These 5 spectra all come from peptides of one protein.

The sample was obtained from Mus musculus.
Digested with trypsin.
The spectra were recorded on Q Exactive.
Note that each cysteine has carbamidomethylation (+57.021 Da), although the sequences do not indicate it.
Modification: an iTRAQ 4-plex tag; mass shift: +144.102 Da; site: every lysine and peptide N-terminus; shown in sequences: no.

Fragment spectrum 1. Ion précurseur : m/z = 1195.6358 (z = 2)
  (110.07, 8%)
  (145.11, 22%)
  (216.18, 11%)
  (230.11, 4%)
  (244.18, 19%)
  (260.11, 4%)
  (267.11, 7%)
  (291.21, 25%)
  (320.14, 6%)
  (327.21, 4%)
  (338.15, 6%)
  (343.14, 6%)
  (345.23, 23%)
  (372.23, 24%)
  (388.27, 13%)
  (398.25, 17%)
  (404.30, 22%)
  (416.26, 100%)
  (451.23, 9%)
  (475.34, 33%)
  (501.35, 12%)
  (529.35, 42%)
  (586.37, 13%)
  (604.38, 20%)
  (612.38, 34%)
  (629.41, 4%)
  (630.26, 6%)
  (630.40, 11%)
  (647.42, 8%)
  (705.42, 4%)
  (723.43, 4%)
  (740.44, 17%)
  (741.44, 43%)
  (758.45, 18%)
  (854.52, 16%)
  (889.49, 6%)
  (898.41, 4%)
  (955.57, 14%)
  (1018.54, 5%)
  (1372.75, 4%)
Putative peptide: VTALTQMESACVTIHEALK - 99%
Matched peaks: 110.07 -> immonium H; 145.11 -> whole tag; 216.18 -> a1; 230.11 -> int TQ; 244.18 -> b1; 260.11 -> int QM; 267.11 -> int HE; 291.21 -> y1; 320.14 -> int HEA-H2O; 327.21 -> b2-H2O; 338.15 -> int HEA; 345.23 -> b2; 388.27 -> a3; 398.25 -> b3-H2O; 404.30 -> y2; 416.26 -> b3; 451.23 -> int IHEA; 475.34 -> y3; 501.35 -> a4; 529.35 -> b4; 586.37 -> y4-H2O; 604.38 -> y4; 612.38 -> b5-H2O; 630.40 -> b5; 723.43 -> y5-H2O; 740.44 -> b6-H2O; 741.44 -> y5; 758.45 -> b6; 854.52 -> y6; 889.49 -> b7; 955.57 -> y7; 1018.54 -> b8; 1372.75 -> y11

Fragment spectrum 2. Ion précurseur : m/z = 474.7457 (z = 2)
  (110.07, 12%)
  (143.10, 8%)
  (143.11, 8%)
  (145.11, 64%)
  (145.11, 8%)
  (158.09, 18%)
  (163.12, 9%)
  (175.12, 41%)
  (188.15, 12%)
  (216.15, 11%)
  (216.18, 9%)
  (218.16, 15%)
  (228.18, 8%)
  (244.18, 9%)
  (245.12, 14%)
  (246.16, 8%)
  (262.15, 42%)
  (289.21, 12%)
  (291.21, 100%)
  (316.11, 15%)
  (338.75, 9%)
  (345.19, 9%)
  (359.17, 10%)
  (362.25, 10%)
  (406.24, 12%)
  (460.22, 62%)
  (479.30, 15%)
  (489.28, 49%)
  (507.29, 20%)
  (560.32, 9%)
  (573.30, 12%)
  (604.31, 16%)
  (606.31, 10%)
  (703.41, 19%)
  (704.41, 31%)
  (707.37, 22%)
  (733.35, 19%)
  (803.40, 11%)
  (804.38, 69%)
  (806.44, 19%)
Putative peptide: AEDLNSR - 99%
Matched peaks: 145.11 -> whole tag; 158.09 -> y1-NH3; 175.12 -> y1; 188.15 -> a1; 216.15 -> b1; 245.12 -> y2-NH3; 262.15 -> y2; 345.19 -> b2; 359.17 -> y3-NH3; 460.22 -> b3; 489.28 -> y4; 573.30 -> b4; 604.31 -> y5; 733.35 -> y6

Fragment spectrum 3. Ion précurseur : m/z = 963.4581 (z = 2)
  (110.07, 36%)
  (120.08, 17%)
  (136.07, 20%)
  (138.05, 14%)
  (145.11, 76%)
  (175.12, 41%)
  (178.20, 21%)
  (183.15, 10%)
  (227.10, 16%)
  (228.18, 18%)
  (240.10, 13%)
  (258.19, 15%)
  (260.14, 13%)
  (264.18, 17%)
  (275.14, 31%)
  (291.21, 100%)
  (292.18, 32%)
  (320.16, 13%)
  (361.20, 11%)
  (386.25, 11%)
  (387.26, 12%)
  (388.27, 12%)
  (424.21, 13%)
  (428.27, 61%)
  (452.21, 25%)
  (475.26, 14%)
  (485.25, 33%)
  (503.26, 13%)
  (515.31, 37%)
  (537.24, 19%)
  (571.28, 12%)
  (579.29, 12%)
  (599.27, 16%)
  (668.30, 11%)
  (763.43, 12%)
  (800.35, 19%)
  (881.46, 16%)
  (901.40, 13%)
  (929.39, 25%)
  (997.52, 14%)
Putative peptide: FCFSNEFSTFSHK - 99%
Matched peaks: 110.07 -> immonium H; 120.08 -> immonium F; 145.11 -> whole tag; 264.18 -> a1; 291.21 -> y1; 292.18 -> b1; 424.21 -> a2; 428.27 -> y2; 452.21 -> b2; 515.31 -> y3; 571.28 -> a3; 599.27 -> b3; 668.30 -> b4-H2O; 763.43 -> y5; 800.35 -> b5; 901.40 -> a6; 929.39 -> b6; 997.52 -> y7

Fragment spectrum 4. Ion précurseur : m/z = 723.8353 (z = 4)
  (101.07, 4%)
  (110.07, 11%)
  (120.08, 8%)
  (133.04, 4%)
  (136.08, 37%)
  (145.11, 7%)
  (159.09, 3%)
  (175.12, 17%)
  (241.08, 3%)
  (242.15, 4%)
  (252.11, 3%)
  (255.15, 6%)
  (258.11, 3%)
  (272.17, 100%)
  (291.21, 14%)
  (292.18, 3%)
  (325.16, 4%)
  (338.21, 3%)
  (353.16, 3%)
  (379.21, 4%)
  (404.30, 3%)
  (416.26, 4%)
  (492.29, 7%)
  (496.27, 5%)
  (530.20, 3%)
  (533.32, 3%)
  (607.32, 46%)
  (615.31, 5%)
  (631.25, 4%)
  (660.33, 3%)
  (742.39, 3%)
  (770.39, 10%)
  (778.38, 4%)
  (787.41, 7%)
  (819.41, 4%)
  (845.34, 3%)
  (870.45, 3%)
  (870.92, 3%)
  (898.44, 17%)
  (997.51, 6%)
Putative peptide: FSLDYQVITGGHYDVDCYVEDPR - 99%
Matched peaks: 101.07 -> immonium Q; 110.07 -> immonium H; 120.08 -> immonium F; 133.04 -> immonium C(cam); 136.08 -> immonium Y; 145.11 -> whole tag; 175.12 -> y1; 252.11 -> int GGH; 255.15 -> y2-NH3; 272.17 -> y2; 292.18 -> b1; 353.16 -> int TGGH; 379.21 -> b2; 492.29 -> b3; 607.32 -> b4; 615.31 -> y5; 742.39 -> a5; 770.39 -> b5; 778.38 -> y6; 870.45 -> a6; 870.92 -> b14^2+; 898.44 -> b6; 997.51 -> b7

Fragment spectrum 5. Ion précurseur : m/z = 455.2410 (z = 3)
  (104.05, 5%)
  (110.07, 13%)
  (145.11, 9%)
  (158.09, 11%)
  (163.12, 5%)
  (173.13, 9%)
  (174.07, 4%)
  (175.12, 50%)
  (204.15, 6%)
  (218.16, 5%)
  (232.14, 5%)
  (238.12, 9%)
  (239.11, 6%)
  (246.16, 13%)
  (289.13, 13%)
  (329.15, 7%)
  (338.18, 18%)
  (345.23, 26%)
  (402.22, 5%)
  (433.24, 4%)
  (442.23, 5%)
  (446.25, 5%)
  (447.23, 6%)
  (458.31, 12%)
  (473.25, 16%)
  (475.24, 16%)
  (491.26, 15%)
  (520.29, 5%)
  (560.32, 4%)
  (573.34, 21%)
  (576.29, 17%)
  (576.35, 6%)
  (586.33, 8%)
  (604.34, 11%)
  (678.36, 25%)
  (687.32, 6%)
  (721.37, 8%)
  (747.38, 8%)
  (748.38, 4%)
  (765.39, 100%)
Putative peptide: TVIDSQTHYR - 99%
Matched peaks: 110.07 -> immonium H; 145.11 -> whole tag; 158.09 -> y1-NH3; 175.12 -> y1; 218.16 -> a1; 238.12 -> y3^2+; 239.11 -> int TH; 246.16 -> b1; 338.18 -> y2; 345.23 -> b2; 458.31 -> b3; 475.24 -> y3; 573.34 -> b4; 576.29 -> y4; 687.32 -> y5-NH3

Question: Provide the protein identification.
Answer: Transmembrane emp24 domain-containing protein 3 (Tmed3, Q78IS1).

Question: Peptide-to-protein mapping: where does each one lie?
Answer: FSLDYQVITGGHYDVDCYVEDPR (55-77), FCFSNEFSTFSHK (104-116), VTALTQMESACVTIHEALK (138-156), TVIDSQTHYR (157-166), AEDLNSR (176-182).

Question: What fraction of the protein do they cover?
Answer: 72/221 residues (33%).